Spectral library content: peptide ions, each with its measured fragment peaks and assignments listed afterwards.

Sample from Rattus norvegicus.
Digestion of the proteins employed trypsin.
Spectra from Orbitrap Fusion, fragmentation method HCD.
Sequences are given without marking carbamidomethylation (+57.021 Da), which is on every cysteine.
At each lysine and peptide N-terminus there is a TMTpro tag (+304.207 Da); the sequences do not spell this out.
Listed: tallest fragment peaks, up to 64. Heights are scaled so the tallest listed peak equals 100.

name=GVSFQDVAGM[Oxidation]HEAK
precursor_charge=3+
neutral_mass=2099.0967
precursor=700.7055
m/z = 120.08 | i = 30 | ann = imm F
m/z = 175.12 | i = 12
m/z = 187.11 | i = 7 | ann = int. VS
m/z = 193.11 | i = 6
m/z = 221.10 | i = 10
m/z = 230.17 | i = 29
m/z = 232.18 | i = 8
m/z = 233.18 | i = 13
m/z = 239.11 | i = 6 | ann = int. HE-CO
m/z = 244.09 | i = 19 | ann = int. QD
m/z = 248.19 | i = 8
m/z = 249.10 | i = 9 | ann = int. HE-H2O
m/z = 260.11 | i = 8
m/z = 267.11 | i = 17 | ann = int. HE
m/z = 276.13 | i = 8 | ann = int. FQ
m/z = 278.12 | i = 6
m/z = 305.21 | i = 40 | ann = cleaved tag
m/z = 320.14 | i = 7
m/z = 322.24 | i = 5
m/z = 323.22 | i = 10
m/z = 339.20 | i = 6
m/z = 348.26 | i = 6
m/z = 362.24 | i = 25 | ann = b1
m/z = 374.13 | i = 6
m/z = 376.25 | i = 7
m/z = 376.29 | i = 28
m/z = 376.72 | i = 5
m/z = 388.29 | i = 16
m/z = 391.16 | i = 10 | ann = int. FQD
m/z = 394.73 | i = 22 | ann = y4^2
m/z = 404.28 | i = 69
m/z = 433.27 | i = 8
m/z = 433.31 | i = 15 | ann = a2
m/z = 451.32 | i = 73 | ann = y1
m/z = 461.30 | i = 45 | ann = b2
m/z = 468.28 | i = 13
m/z = 469.75 | i = 14
m/z = 477.30 | i = 6
m/z = 500.28 | i = 7
m/z = 517.37 | i = 36
m/z = 522.36 | i = 100 | ann = y2
m/z = 530.33 | i = 19 | ann = b3-H2O
m/z = 548.34 | i = 54 | ann = b3
m/z = 576.37 | i = 5
m/z = 633.39 | i = 14 | ann = y3-H2O
m/z = 636.42 | i = 6
m/z = 651.40 | i = 52 | ann = y3
m/z = 667.41 | i = 9 | ann = a4
m/z = 677.39 | i = 8 | ann = b4-H2O
m/z = 691.39 | i = 7
m/z = 695.40 | i = 31 | ann = b4
m/z = 757.88 | i = 5
m/z = 788.46 | i = 23 | ann = y4
m/z = 823.46 | i = 18 | ann = b5
m/z = 928.52 | i = 14 | ann = y6-CH4SO
m/z = 937.49 | i = 7
m/z = 938.49 | i = 86 | ann = b6
m/z = 941.00 | i = 6
m/z = 967.57 | i = 5
m/z = 999.55 | i = 13 | ann = y7-CH4SO
m/z = 1037.56 | i = 15 | ann = b7
m/z = 1108.59 | i = 14 | ann = b8
m/z = 1165.61 | i = 13 | ann = b9
m/z = 1248.65 | i = 11 | ann = b10-CH4SO
Reliability: 0.99

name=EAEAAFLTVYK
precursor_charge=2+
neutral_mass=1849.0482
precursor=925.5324
m/z = 120.08 | i = 30 | ann = imm F
m/z = 136.08 | i = 9 | ann = imm Y
m/z = 179.17 | i = 7
m/z = 212.10 | i = 7
m/z = 213.09 | i = 20
m/z = 230.17 | i = 40
m/z = 232.18 | i = 13
m/z = 233.18 | i = 30
m/z = 297.16 | i = 9
m/z = 299.13 | i = 9
m/z = 301.57 | i = 14
m/z = 305.21 | i = 53 | ann = cleaved tag
m/z = 323.23 | i = 9
m/z = 327.13 | i = 23
m/z = 362.24 | i = 8
m/z = 388.29 | i = 19
m/z = 390.30 | i = 24
m/z = 398.20 | i = 9
m/z = 406.26 | i = 22 | ann = a1
m/z = 418.30 | i = 29
m/z = 426.20 | i = 16
m/z = 434.26 | i = 71 | ann = b1
m/z = 438.20 | i = 7
m/z = 451.32 | i = 85 | ann = y1
m/z = 463.28 | i = 25
m/z = 466.19 | i = 8
m/z = 505.29 | i = 40 | ann = b2
m/z = 533.33 | i = 54
m/z = 606.34 | i = 15 | ann = a3
m/z = 614.38 | i = 62 | ann = y2
m/z = 634.34 | i = 82 | ann = b3
m/z = 645.39 | i = 14
m/z = 652.40 | i = 9
m/z = 677.38 | i = 7 | ann = a4
m/z = 680.39 | i = 25
m/z = 705.37 | i = 80 | ann = b4
m/z = 713.45 | i = 25 | ann = y3
m/z = 728.24 | i = 7
m/z = 728.29 | i = 15
m/z = 737.41 | i = 12
m/z = 748.41 | i = 8 | ann = a5
m/z = 759.43 | i = 16
m/z = 760.44 | i = 20
m/z = 765.48 | i = 9
m/z = 776.41 | i = 100 | ann = b5
m/z = 793.48 | i = 8
m/z = 814.50 | i = 25 | ann = y4
m/z = 873.52 | i = 12
m/z = 884.48 | i = 7
m/z = 885.48 | i = 9
m/z = 895.48 | i = 18 | ann = a6
m/z = 908.50 | i = 11
m/z = 923.48 | i = 57 | ann = b6
m/z = 927.58 | i = 10 | ann = y5
m/z = 935.49 | i = 8
m/z = 974.56 | i = 7
m/z = 984.54 | i = 7
m/z = 1001.56 | i = 16
m/z = 1002.56 | i = 25
m/z = 1036.56 | i = 32 | ann = b7
m/z = 1074.65 | i = 7 | ann = y6
m/z = 1119.60 | i = 28 | ann = b8-H2O
m/z = 1137.61 | i = 8 | ann = b8
m/z = 1218.67 | i = 9 | ann = b9-H2O
Reliability: 0.99

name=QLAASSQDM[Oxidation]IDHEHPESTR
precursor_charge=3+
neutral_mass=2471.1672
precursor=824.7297
m/z = 158.09 | i = 4 | ann = y1-NH3
m/z = 175.12 | i = 23 | ann = y1
m/z = 212.96 | i = 23
m/z = 216.10 | i = 3 | ann = int. SQ
m/z = 225.10 | i = 5 | ann = int. DH-CO
m/z = 227.07 | i = 3
m/z = 227.10 | i = 5 | ann = int. PE
m/z = 230.17 | i = 7
m/z = 233.18 | i = 3
m/z = 235.12 | i = 6 | ann = int. HP
m/z = 239.11 | i = 3 | ann = int. HE-CO
m/z = 244.09 | i = 4 | ann = int. QD
m/z = 249.10 | i = 7 | ann = int. HE-H2O
m/z = 253.09 | i = 8 | ann = int. DH
m/z = 259.14 | i = 3 | ann = y2-NH3
m/z = 267.11 | i = 15 | ann = int. HE
m/z = 276.17 | i = 5 | ann = y2
m/z = 305.21 | i = 7 | ann = cleaved tag
m/z = 322.24 | i = 6
m/z = 323.23 | i = 7
m/z = 331.12 | i = 6 | ann = int. SQD
m/z = 346.15 | i = 6
m/z = 363.20 | i = 29 | ann = y3
m/z = 368.15 | i = 3
m/z = 382.13 | i = 6 | ann = int. DHE
m/z = 386.16 | i = 11
m/z = 405.28 | i = 6 | ann = a1
m/z = 418.16 | i = 3 | ann = int. SSQD
m/z = 433.27 | i = 41 | ann = b1
m/z = 451.32 | i = 4
m/z = 492.24 | i = 10 | ann = y4
m/z = 496.73 | i = 5 | ann = y8^2
m/z = 504.18 | i = 4
m/z = 518.36 | i = 6 | ann = a2
m/z = 519.19 | i = 3 | ann = int. DHEH
m/z = 529.26 | i = 5
m/z = 543.28 | i = 4
m/z = 546.36 | i = 35 | ann = b2
m/z = 571.28 | i = 4 | ann = y5-H2O
m/z = 572.27 | i = 7 | ann = y5-NH3
m/z = 578.26 | i = 3
m/z = 589.29 | i = 100 | ann = y5
m/z = 617.39 | i = 40 | ann = b3
m/z = 688.36 | i = 7
m/z = 688.43 | i = 32 | ann = b4
m/z = 708.34 | i = 6 | ann = y6-H2O
m/z = 726.35 | i = 64 | ann = y6
m/z = 757.45 | i = 4 | ann = b5-H2O
m/z = 760.40 | i = 3
m/z = 775.46 | i = 13 | ann = b5
m/z = 837.39 | i = 6 | ann = y7-H2O
m/z = 844.48 | i = 4 | ann = b6-H2O
m/z = 855.39 | i = 23 | ann = y7
m/z = 862.49 | i = 5 | ann = b6
m/z = 879.52 | i = 3
m/z = 990.55 | i = 4 | ann = b7
m/z = 992.45 | i = 40 | ann = y8
m/z = 1105.58 | i = 11 | ann = b8
m/z = 1107.48 | i = 13 | ann = y9
m/z = 1188.62 | i = 6 | ann = b9-CH4SO
m/z = 1220.57 | i = 4 | ann = y10
m/z = 1303.60 | i = 9 | ann = y11-CH4SO
m/z = 1416.73 | i = 9 | ann = b11-CH4SO
m/z = 1418.63 | i = 4 | ann = y12-CH4SO
Reliability: 0.99

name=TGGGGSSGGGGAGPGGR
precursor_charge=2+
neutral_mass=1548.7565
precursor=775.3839
m/z = 158.09 | i = 9 | ann = y1-NH3
m/z = 172.11 | i = 6
m/z = 175.12 | i = 18 | ann = y1
m/z = 212.10 | i = 8 | ann = int. GPG
m/z = 212.59 | i = 5
m/z = 212.60 | i = 6
m/z = 229.13 | i = 9
m/z = 230.17 | i = 17
m/z = 233.18 | i = 7
m/z = 269.12 | i = 6 | ann = int. GPGG
m/z = 272.14 | i = 6 | ann = y3-NH3
m/z = 305.21 | i = 12 | ann = cleaved tag
m/z = 326.18 | i = 11
m/z = 362.24 | i = 11
m/z = 369.19 | i = 24 | ann = y4-NH3
m/z = 378.27 | i = 10 | ann = a1
m/z = 383.20 | i = 9
m/z = 386.21 | i = 20 | ann = y4
m/z = 406.26 | i = 28 | ann = b1
m/z = 409.18 | i = 5
m/z = 426.21 | i = 23 | ann = y5-NH3
m/z = 443.24 | i = 22 | ann = y5
m/z = 463.28 | i = 9 | ann = b2
m/z = 514.27 | i = 9 | ann = y6
m/z = 520.30 | i = 8 | ann = b3
m/z = 554.27 | i = 6 | ann = y7-NH3
m/z = 571.29 | i = 7 | ann = y7
m/z = 577.33 | i = 8 | ann = b4
m/z = 628.32 | i = 9 | ann = y8
m/z = 634.35 | i = 9 | ann = b5
m/z = 685.34 | i = 8 | ann = y9
m/z = 721.38 | i = 9 | ann = b6
m/z = 725.33 | i = 5 | ann = y10-NH3
m/z = 742.36 | i = 17 | ann = y10
m/z = 766.38 | i = 6 | ann = precursor-H2O^2
m/z = 808.41 | i = 5 | ann = b7
m/z = 829.39 | i = 13 | ann = y11
m/z = 916.43 | i = 6 | ann = y12
m/z = 922.45 | i = 5 | ann = b9
m/z = 973.45 | i = 6 | ann = y13
m/z = 979.48 | i = 5 | ann = b10
m/z = 1030.47 | i = 10 | ann = y14
m/z = 1036.50 | i = 13 | ann = b11
m/z = 1079.54 | i = 6 | ann = a12
m/z = 1087.49 | i = 12 | ann = y15
m/z = 1107.53 | i = 9 | ann = b12
m/z = 1144.51 | i = 41 | ann = y16
m/z = 1164.56 | i = 11 | ann = b13
m/z = 1245.56 | i = 11
m/z = 1317.59 | i = 8
m/z = 1320.60 | i = 13
m/z = 1345.60 | i = 5
m/z = 1359.62 | i = 6
m/z = 1370.62 | i = 5
m/z = 1371.61 | i = 19
m/z = 1374.61 | i = 10
m/z = 1375.62 | i = 13
m/z = 1376.63 | i = 18
m/z = 1377.62 | i = 27
m/z = 1388.63 | i = 45
m/z = 1389.63 | i = 100
m/z = 1392.64 | i = 44
m/z = 1393.64 | i = 62
m/z = 1394.64 | i = 98
Reliability: 0.99